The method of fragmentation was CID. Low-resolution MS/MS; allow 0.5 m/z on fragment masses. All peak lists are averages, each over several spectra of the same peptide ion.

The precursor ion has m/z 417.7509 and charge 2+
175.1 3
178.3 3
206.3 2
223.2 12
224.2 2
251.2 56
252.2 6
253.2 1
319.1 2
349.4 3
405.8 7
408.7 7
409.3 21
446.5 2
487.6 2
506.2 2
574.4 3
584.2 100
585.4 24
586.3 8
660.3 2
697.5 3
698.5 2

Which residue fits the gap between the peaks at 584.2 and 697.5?
Measured gap 113.3 versus residue mass 113.1: a match to leucine or isoleucine (L/I).

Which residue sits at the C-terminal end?
Arginine (R)

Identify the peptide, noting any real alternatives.
  HLPALQR | very likely

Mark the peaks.
- y5, 584.2
- b2, 251.2
- a2, 223.2
- prec-H2O^2, 408.7
- y6^2, 349.4
- y6, 697.5
- y1, 175.1
- b6, 660.3

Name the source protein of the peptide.
DNA-binding transcriptional activator MhpR (mhpR, P77569), residues 245 to 251.

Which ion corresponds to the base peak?
The signal at m/z 584.2 corresponds to y5, namely the last 5 residues (PALQR), charge 1+.